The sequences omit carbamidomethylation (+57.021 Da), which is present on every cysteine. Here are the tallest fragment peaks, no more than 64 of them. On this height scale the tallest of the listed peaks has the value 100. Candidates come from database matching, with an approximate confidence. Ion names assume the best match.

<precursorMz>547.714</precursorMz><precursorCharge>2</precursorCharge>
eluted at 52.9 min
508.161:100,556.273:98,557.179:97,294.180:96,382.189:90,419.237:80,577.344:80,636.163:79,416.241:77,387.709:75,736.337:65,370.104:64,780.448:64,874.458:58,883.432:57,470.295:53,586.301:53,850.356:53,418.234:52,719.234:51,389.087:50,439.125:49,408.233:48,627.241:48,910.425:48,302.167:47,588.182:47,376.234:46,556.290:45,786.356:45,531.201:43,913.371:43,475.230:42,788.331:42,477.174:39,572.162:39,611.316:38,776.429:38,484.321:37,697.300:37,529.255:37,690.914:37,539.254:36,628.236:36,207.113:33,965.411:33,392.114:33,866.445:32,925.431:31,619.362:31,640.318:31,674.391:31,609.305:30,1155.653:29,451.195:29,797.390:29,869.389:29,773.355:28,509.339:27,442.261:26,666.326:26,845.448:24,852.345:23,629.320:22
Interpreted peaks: 294.180 y(2), 392.114 b(3), 539.254 y(4)-NH3, 556.273 y(4), 636.163 b(5)-H2O, 850.356 y(6)
Proposed peptide: EDM[Oxidation]M[Oxidation]DFFK (fairly high)
Mods: oxidation on M3 and oxidation on M4
Monoisotopic mass: 1093.4096 Da
Backbone bonds with an ion: 4 of 7
Source protein: Pre-mRNA-splicing factor srp2 (srp2, P78814)
Protein's organism: Schizosaccharomyces pombe
Residues whose order the peaks leave open: E1-D2, D5-F6, F7-K8

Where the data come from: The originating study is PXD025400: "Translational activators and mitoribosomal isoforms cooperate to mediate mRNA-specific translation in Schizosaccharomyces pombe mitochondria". The sample originates from Schizosaccharomyces pombe 927. Enzymatic digestion was performed using trypsin. Acquisition instrument: timsTOF Pro.